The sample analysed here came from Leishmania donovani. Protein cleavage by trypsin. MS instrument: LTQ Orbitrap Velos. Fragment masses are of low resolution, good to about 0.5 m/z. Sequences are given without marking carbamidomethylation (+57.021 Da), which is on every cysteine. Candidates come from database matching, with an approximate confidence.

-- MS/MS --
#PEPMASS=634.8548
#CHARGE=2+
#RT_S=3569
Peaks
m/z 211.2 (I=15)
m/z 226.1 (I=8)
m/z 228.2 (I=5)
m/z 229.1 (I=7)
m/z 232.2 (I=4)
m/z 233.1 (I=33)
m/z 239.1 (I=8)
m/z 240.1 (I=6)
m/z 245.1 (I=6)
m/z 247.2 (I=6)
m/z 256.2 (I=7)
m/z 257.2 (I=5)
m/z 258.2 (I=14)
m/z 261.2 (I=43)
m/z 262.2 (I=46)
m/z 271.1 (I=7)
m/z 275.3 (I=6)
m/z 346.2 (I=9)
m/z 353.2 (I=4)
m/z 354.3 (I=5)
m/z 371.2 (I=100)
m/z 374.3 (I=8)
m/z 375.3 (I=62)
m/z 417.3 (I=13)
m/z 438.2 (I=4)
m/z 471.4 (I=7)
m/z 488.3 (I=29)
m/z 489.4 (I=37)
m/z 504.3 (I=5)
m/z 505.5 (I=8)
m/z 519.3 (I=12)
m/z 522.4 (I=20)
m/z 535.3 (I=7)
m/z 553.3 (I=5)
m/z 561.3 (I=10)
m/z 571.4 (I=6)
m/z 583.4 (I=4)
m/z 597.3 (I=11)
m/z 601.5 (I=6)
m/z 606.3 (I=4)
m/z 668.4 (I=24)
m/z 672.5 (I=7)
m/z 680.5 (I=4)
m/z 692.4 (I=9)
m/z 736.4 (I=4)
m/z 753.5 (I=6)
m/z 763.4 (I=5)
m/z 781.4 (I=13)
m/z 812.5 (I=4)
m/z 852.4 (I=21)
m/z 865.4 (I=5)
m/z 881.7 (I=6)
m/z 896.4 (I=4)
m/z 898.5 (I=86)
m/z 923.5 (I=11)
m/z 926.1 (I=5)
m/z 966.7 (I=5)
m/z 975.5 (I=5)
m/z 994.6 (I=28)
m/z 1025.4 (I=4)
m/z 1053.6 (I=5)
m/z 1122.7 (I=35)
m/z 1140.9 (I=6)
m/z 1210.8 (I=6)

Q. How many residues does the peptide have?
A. It contains 12 residues.

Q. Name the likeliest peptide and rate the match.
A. {"RVDPEAIAAAQK": 0.99}

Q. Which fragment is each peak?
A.
275.3 → y2+
346.2 → y3+
417.3 → y4+
488.3 → y5+
601.5 → y6+
672.5 → y7+
898.5 → y9+
256.2 → b2+
371.2 → b3+
597.3 → b5+
668.4 → b6+
781.4 → b7+
852.4 → b8+
923.5 → b9+
994.6 → b10+
1122.7 → b11+
258.2 → y2-NH3+
471.4 → y5-NH3+
583.4 → y6-H2O+
239.1 → b2-NH3+
353.2 → b3-H2O+
354.3 → b3-NH3+
763.4 → b7-H2O+
228.2 → a2+
753.5 → a7+

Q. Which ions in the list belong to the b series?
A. b2, b3, b5, b6, b7, b8, b9, b10 and b11.

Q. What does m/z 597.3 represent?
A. m/z 597.3 is due to b5+, that is, the first 5 residues (RVDPE), charge 1+.

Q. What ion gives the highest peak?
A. m/z 371.2: b3+, the first 3 residues (RVD), charge 1+.